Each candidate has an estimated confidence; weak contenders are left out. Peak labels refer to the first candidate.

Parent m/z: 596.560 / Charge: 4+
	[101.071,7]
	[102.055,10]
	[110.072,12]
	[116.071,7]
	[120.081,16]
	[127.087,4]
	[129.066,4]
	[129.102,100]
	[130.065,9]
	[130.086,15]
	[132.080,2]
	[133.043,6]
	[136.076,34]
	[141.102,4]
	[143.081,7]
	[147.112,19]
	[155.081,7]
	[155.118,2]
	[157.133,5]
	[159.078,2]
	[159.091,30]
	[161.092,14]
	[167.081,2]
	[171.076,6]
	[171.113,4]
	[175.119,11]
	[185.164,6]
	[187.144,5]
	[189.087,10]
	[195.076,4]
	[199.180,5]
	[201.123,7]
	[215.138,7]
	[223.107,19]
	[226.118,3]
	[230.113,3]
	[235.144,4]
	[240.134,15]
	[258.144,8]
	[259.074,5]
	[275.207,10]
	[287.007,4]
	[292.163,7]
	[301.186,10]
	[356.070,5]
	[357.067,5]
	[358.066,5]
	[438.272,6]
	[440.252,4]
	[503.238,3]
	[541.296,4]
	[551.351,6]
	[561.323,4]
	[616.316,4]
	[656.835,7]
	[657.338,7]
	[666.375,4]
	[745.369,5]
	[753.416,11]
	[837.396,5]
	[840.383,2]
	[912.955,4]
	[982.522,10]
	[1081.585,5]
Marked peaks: 147.112 = y1 +K, 275.207 = y2 +K, 438.272 = y3 +Y, 551.351 = y4 +L, 666.375 = y5 +D, 753.416 = y6 +S, 982.522 = y8 +TQ, 1081.585 = y9 +V, 541.296 = y9(2+), 912.955 = y15(2+), 189.087 = b2 +TS, 745.369 = b7, 129.102 = y1-18, 130.086 = y1-17, 171.076 = b2-18, 161.092 = a2, 101.071 = Imm-Q, 102.055 = Imm-E, 136.076 = Imm-Y, 159.091 = Imm-W
Match: TSEKLGEWNEKVTQSDLYKK
Chance of being right: 0.99
PTMs: none | Molecular formula: C105H167N27O36 | Calculated mass: 2382.2067 Da | From protein: Tumor protein D54 (TPD52L2, O43399) | Residues whose order the peaks leave open: T1-S2, E3-L5, G6-E7, W8-K11, T13-Q14

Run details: In terms of species, the sample is from Homo sapiens. Recorded for this sample: material: primary fibroblasts; treatment: untreated control; extract: cytoplasmic fraction; method: LC-MS/MS data-dependent, Q Exactive, label-free. The proteins underwent trypsin digestion. How were the ions fragmented? By HCD.